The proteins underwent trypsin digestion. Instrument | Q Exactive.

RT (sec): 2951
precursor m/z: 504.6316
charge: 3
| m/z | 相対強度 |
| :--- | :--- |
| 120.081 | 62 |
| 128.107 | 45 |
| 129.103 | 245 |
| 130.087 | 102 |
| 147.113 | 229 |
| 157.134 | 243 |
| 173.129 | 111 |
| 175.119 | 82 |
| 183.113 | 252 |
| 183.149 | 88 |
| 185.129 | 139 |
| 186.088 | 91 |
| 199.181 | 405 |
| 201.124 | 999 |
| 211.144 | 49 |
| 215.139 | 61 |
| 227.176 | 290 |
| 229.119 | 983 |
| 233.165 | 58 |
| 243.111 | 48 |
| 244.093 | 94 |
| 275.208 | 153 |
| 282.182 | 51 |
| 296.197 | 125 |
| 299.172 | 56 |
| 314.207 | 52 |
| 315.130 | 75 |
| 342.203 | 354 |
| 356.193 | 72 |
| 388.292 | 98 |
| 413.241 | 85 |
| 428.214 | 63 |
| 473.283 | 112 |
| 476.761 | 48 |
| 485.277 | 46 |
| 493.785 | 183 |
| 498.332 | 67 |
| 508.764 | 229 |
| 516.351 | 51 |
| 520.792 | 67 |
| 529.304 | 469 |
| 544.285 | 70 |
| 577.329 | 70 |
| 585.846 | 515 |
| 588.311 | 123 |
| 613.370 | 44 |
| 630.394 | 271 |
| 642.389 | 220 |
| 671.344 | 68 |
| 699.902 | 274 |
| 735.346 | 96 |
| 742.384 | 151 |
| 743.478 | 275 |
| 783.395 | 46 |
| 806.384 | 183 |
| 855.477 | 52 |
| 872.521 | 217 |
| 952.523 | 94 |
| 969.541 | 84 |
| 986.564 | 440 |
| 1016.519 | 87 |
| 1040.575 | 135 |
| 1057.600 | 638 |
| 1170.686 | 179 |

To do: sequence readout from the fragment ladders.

Precursor at m/z 504.6316 and 3+, hence neutral mass 1510.873 Da.

y fragments, read from the C-terminus, starting with one water and one proton (19.018):
y1 147.113: +128.095 = K
y2 275.208: +128.095 = K
y3 388.292: +113.084 = L/I
y4 516.351: +128.059 = Q
y5 630.394: +114.043 = N
y6 743.478: +113.084 = L/I
y7 872.521: +129.043 = E
y8 986.564: +114.043 = N
y9 1057.600: +71.036 = A
y10 1170.686: +113.086 = L/I
From the final y ion to the whole peptide (MH+): 341.19 = a stretch that the mass alone does not identify

b series, read from the N-terminus, beginning at a proton (1.007):
b2 229.119: +228.112 = a gap that could be D + L/I, or E + V, or M + P
b3 342.203: +113.084 = L/I

Sequence with mass gaps: [228.112]LLANELNQLKK. Any L could be I.

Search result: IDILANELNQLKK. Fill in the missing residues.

228.112 Da is ID, whose residues add up to 228.111.
Peptide mass: 1510.872 Da (calculated).

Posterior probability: 99%
Fragment annotation: 129.103 -> y(1)-H2O | 130.087 -> y(1)-NH3 | 147.113 -> y(1) | 157.134 -> int(LA-CO) | 185.129 -> int(LA) | 186.088 -> int(AN) | 199.181 -> int(IL-CO) | 201.124 -> a(2) | 227.176 -> int(IL) | 229.119 -> b(2) | 243.111 -> int(NQ) | 244.093 -> int(NE) | 275.208 -> y(2) | 299.172 -> int(LAN) | 314.207 -> a(3) | 315.130 -> int(ANE) | 342.203 -> b(3) | 356.193 -> int(LNQ) | 388.292 -> y(3) | 413.241 -> int(DILA) | 428.214 -> int(LANE) | 485.277 -> y(8)-NH3++ | 493.785 -> y(8)++ | 516.351 -> y(4) | 520.792 -> y(9)-NH3++ | 529.304 -> y(9)++ | 577.329 -> y(10)-NH3++ | 585.846 -> y(10)++ | 613.370 -> y(5)-NH3 | 630.394 -> y(5) | 642.389 -> y(11)++ | 699.902 -> y(12)++ | 743.478 -> y(6) | 872.521 -> y(7) | 969.541 -> y(8)-NH3 | 986.564 -> y(8) | 1040.575 -> y(9)-NH3 | 1057.600 -> y(9) | 1170.686 -> y(10)
Probably co-isolated: VTLIAPIAM(+15.99)DQGLR, charge 3, m/z 505.29; its peaks: 175.119 -> y(1) | 473.283 -> y(4) | 498.332 -> b(5) | 588.311 -> y(5) | 735.346 -> y(6) | 806.384 -> y(7) | 1016.519 -> y(9)